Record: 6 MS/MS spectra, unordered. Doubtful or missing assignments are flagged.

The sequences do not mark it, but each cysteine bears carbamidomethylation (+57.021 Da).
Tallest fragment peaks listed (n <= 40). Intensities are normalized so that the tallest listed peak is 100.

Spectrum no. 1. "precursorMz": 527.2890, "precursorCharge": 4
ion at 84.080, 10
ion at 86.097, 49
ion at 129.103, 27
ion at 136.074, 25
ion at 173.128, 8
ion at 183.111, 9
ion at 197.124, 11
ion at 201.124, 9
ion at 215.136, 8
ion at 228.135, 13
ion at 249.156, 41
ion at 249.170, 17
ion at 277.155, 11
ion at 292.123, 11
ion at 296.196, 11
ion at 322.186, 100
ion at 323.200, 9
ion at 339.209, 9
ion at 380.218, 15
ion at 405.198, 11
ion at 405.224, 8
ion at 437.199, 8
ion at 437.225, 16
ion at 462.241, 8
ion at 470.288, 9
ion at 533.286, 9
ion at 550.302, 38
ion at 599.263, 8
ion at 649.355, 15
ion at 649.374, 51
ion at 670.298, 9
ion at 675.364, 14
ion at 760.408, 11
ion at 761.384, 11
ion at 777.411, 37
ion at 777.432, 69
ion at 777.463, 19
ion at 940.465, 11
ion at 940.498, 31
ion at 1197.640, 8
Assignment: TVLSCPPPAAPPLQARGAFR
Chance of being right: 0.60
Other contenders: none of these [0.40]
Assigned peaks:
ion at 84.080, 10 unknown
ion at 86.097, 49 immonium L/I
ion at 129.103, 27 unknown
ion at 136.074, 25 unknown
ion at 173.128, 8 a2
ion at 183.111, 9 b2-18
ion at 197.124, 11 unknown
ion at 201.124, 9 b2
ion at 215.136, 8 unknown
ion at 228.135, 13 unknown
ion at 249.156, 41 unknown
ion at 249.170, 17 unknown
ion at 277.155, 11 unknown
ion at 292.123, 11 unknown
ion at 296.196, 11 b3-18
ion at 322.186, 100 y2
ion at 323.200, 9 unknown
ion at 339.209, 9 unknown
ion at 380.218, 15 unknown
ion at 405.198, 11 unknown
ion at 405.224, 8 unknown
ion at 437.199, 8 unknown
ion at 437.225, 16 unknown
ion at 462.241, 8 unknown
ion at 470.288, 9 unknown
ion at 533.286, 9 unknown
ion at 550.302, 38 unknown
ion at 599.263, 8 unknown
ion at 649.355, 15 unknown
ion at 649.374, 51 unknown
ion at 670.298, 9 unknown
ion at 675.364, 14 unknown
ion at 760.408, 11 unknown
ion at 761.384, 11 unknown
ion at 777.411, 37 unknown
ion at 777.432, 69 unknown
ion at 777.463, 19 unknown
ion at 940.465, 11 unknown
ion at 940.498, 31 unknown
ion at 1197.640, 8 unknown

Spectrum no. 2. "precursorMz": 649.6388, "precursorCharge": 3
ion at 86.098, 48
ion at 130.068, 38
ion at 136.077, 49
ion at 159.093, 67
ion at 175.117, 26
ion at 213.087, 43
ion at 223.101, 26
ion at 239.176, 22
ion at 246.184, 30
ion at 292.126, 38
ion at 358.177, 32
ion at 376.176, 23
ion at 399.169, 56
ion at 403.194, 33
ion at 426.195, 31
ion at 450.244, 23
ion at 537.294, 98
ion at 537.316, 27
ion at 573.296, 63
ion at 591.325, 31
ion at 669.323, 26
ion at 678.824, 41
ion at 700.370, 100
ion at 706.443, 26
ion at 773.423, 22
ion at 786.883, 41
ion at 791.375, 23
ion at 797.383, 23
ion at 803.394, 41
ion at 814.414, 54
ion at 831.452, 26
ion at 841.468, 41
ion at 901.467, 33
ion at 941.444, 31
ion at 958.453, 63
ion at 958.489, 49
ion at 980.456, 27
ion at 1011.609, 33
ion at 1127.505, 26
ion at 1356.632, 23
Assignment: LGLGSYPDWGSNYYQVK
Chance of being right: 0.90
Modifications: none; Molecular formula: C91H127N21O27; Calculated mass: 1945.9210 Da; Backbone bonds with an ion: 7 of 16
Assigned peaks:
ion at 86.098, 48 immonium L/I
ion at 130.068, 38 unknown
ion at 136.077, 49 immonium Y
ion at 159.093, 67 immonium W
ion at 175.117, 26 unknown
ion at 213.087, 43 internal PD
ion at 223.101, 26 unknown
ion at 239.176, 22 unknown
ion at 246.184, 30 y2
ion at 292.126, 38 unknown
ion at 358.177, 32 unknown
ion at 376.176, 23 unknown
ion at 399.169, 56 internal PDW
ion at 403.194, 33 unknown
ion at 426.195, 31 unknown
ion at 450.244, 23 unknown
ion at 537.294, 98 y4
ion at 537.316, 27 unknown
ion at 573.296, 63 b6-18
ion at 591.325, 31 b6
ion at 669.323, 26 unknown
ion at 678.824, 41 y11(2+)
ion at 700.370, 100 y5
ion at 706.443, 26 unknown
ion at 773.423, 22 unknown
ion at 786.883, 41 unknown
ion at 791.375, 23 unknown
ion at 797.383, 23 y6-17
ion at 803.394, 41 b8
ion at 814.414, 54 y6
ion at 831.452, 26 unknown
ion at 841.468, 41 unknown
ion at 901.467, 33 unknown
ion at 941.444, 31 y8-17
ion at 958.453, 63 y8
ion at 958.489, 49 unknown
ion at 980.456, 27 unknown
ion at 1011.609, 33 unknown
ion at 1127.505, 26 y9-17
ion at 1356.632, 23 y11

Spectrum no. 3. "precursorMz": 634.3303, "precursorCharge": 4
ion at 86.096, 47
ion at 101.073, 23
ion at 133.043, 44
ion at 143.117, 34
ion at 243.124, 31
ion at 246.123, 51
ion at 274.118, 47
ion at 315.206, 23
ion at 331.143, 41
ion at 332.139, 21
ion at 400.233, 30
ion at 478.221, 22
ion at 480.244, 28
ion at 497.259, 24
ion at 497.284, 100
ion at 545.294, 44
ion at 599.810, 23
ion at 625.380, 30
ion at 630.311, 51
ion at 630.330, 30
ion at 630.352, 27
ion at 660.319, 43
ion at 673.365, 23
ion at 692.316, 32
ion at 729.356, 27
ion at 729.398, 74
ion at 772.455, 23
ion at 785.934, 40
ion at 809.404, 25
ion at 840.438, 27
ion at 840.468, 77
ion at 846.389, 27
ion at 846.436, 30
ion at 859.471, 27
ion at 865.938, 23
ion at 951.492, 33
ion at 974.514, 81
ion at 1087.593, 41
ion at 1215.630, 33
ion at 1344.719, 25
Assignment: QLRNFISLDQLPMTPRYNDGR
Chance of being right: 0.60
Other contenders: none of these [0.40]
Assigned peaks:
ion at 86.096, 47 immonium L/I
ion at 101.073, 23 a1
ion at 133.043, 44 unknown
ion at 143.117, 34 unknown
ion at 243.124, 31 unknown
ion at 246.123, 51 unknown
ion at 274.118, 47 unknown
ion at 315.206, 23 unknown
ion at 331.143, 41 unknown
ion at 332.139, 21 unknown
ion at 400.233, 30 unknown
ion at 478.221, 22 unknown
ion at 480.244, 28 unknown
ion at 497.259, 24 unknown
ion at 497.284, 100 unknown
ion at 545.294, 44 unknown
ion at 599.810, 23 b10-17(2+)
ion at 625.380, 30 unknown
ion at 630.311, 51 unknown
ion at 630.330, 30 unknown
ion at 630.352, 27 unknown
ion at 660.319, 43 y11(2+)
ion at 673.365, 23 unknown
ion at 692.316, 32 unknown
ion at 729.356, 27 unknown
ion at 729.398, 74 unknown
ion at 772.455, 23 b6
ion at 785.934, 40 unknown
ion at 809.404, 25 unknown
ion at 840.438, 27 unknown
ion at 840.468, 77 unknown
ion at 846.389, 27 unknown
ion at 846.436, 30 unknown
ion at 859.471, 27 b7
ion at 865.938, 23 unknown
ion at 951.492, 33 unknown
ion at 974.514, 81 unknown
ion at 1087.593, 41 b9
ion at 1215.630, 33 b10
ion at 1344.719, 25 unknown

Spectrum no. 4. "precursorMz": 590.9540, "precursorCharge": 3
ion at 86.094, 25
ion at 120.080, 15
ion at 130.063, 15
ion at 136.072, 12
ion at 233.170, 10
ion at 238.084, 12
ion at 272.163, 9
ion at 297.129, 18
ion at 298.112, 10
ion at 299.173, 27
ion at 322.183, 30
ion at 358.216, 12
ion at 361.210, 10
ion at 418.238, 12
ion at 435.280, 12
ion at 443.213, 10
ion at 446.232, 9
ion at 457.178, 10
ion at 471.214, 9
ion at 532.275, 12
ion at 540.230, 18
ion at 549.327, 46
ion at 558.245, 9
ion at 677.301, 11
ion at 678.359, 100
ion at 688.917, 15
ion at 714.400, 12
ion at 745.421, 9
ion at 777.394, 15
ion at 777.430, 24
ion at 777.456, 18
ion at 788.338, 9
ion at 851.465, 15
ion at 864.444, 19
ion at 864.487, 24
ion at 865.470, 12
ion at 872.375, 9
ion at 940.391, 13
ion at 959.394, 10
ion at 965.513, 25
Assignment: QWQDFTTSVENLFR
Chance of being right: 0.90
Modifications: none; Molecular formula: C80H115N21O25; Calculated mass: 1769.8373 Da; Backbone bonds with an ion: 6 of 13
Assigned peaks:
ion at 86.094, 25 immonium L/I
ion at 120.080, 15 immonium F
ion at 130.063, 15 unknown
ion at 136.072, 12 unknown
ion at 233.170, 10 unknown
ion at 238.084, 12 unknown
ion at 272.163, 9 unknown
ion at 297.129, 18 b2-18
ion at 298.112, 10 unknown
ion at 299.173, 27 unknown
ion at 322.183, 30 y2
ion at 358.216, 12 unknown
ion at 361.210, 10 unknown
ion at 418.238, 12 y3-17
ion at 435.280, 12 y3
ion at 443.213, 10 unknown
ion at 446.232, 9 unknown
ion at 457.178, 10 unknown
ion at 471.214, 9 unknown
ion at 532.275, 12 unknown
ion at 540.230, 18 b4-18
ion at 549.327, 46 unknown
ion at 558.245, 9 unknown
ion at 677.301, 11 unknown
ion at 678.359, 100 y5
ion at 688.917, 15 unknown
ion at 714.400, 12 unknown
ion at 745.421, 9 unknown
ion at 777.394, 15 unknown
ion at 777.430, 24 y6
ion at 777.456, 18 unknown
ion at 788.338, 9 b6-18
ion at 851.465, 15 unknown
ion at 864.444, 19 y7
ion at 864.487, 24 unknown
ion at 865.470, 12 unknown
ion at 872.375, 9 unknown
ion at 940.391, 13 unknown
ion at 959.394, 10 unknown
ion at 965.513, 25 y8

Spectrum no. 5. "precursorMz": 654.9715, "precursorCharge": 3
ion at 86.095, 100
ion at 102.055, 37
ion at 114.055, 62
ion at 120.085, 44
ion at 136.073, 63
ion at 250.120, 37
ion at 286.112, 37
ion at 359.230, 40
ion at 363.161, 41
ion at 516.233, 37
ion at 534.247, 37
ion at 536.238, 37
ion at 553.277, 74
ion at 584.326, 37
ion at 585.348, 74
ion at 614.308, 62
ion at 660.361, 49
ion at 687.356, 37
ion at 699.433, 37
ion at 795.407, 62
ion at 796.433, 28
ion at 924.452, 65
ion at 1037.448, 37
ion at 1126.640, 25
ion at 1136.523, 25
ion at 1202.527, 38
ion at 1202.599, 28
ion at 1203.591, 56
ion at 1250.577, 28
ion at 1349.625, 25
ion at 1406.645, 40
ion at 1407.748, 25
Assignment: (+42.01)-AGDLSAGFFMEELNTYR
Chance of being right: 0.90
Modifications: acetylation on the N-terminus; Molecular formula: C87H127N21O29S; Calculated mass: 1961.8829 Da; Backbone bonds with an ion: 7 of 16
Assigned peaks:
ion at 86.095, 100 immonium L/I
ion at 102.055, 37 immonium E
ion at 114.055, 62 b1
ion at 120.085, 44 unknown
ion at 136.073, 63 unknown
ion at 250.120, 37 unknown
ion at 286.112, 37 unknown
ion at 359.230, 40 unknown
ion at 363.161, 41 unknown
ion at 516.233, 37 unknown
ion at 534.247, 37 unknown
ion at 536.238, 37 y4-17
ion at 553.277, 74 y4
ion at 584.326, 37 unknown
ion at 585.348, 74 unknown
ion at 614.308, 62 unknown
ion at 660.361, 49 unknown
ion at 687.356, 37 unknown
ion at 699.433, 37 unknown
ion at 795.407, 62 y6
ion at 796.433, 28 unknown
ion at 924.452, 65 y7
ion at 1037.448, 37 unknown
ion at 1126.640, 25 unknown
ion at 1136.523, 25 unknown
ion at 1202.527, 38 y9
ion at 1202.599, 28 unknown
ion at 1203.591, 56 unknown
ion at 1250.577, 28 unknown
ion at 1349.625, 25 y10
ion at 1406.645, 40 y11
ion at 1407.748, 25 unknown

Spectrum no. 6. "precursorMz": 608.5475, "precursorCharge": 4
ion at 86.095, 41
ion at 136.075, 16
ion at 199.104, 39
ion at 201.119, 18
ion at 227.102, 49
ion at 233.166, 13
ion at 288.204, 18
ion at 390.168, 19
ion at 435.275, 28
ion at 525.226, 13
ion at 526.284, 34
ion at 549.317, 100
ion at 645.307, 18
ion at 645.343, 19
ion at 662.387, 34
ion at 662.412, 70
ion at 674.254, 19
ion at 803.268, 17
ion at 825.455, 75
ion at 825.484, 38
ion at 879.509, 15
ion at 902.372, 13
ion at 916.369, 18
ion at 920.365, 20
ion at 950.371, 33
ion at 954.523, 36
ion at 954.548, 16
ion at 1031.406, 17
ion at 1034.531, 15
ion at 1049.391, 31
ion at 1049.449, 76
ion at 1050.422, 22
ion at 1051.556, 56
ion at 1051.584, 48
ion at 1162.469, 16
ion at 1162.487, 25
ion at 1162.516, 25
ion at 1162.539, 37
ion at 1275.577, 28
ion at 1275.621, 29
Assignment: VFIM(+15.99)DNCEELIPEYLNFIR
Chance of being right: 0.90
Modifications: oxidation on M4; Molecular formula: C110H167N25O33S2; Calculated mass: 2430.1600 Da; Backbone bonds with an ion: 7 of 18
Assigned peaks:
ion at 86.095, 41 immonium L/I
ion at 136.075, 16 immonium Y
ion at 199.104, 39 unknown
ion at 201.119, 18 unknown
ion at 227.102, 49 unknown
ion at 233.166, 13 unknown
ion at 288.204, 18 y2
ion at 390.168, 19 internal PEY
ion at 435.275, 28 y3
ion at 525.226, 13 unknown
ion at 526.284, 34 y8(2+)
ion at 549.317, 100 y4
ion at 645.307, 18 unknown
ion at 645.343, 19 unknown
ion at 662.387, 34 y5
ion at 662.412, 70 unknown
ion at 674.254, 19 unknown
ion at 803.268, 17 unknown
ion at 825.455, 75 y6
ion at 825.484, 38 unknown
ion at 879.509, 15 unknown
ion at 902.372, 13 unknown
ion at 916.369, 18 unknown
ion at 920.365, 20 unknown
ion at 950.371, 33 unknown
ion at 954.523, 36 y7
ion at 954.548, 16 unknown
ion at 1031.406, 17 unknown
ion at 1034.531, 15 y8-17
ion at 1049.391, 31 unknown
ion at 1049.449, 76 unknown
ion at 1050.422, 22 unknown
ion at 1051.556, 56 y8
ion at 1051.584, 48 unknown
ion at 1162.469, 16 unknown
ion at 1162.487, 25 unknown
ion at 1162.516, 25 unknown
ion at 1162.539, 37 unknown
ion at 1275.577, 28 unknown
ion at 1275.621, 29 unknown

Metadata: The analysed material came from Homo sapiens. Peptides were produced with trypsin as the protease. Instrument for these spectra: TripleTOF 5600.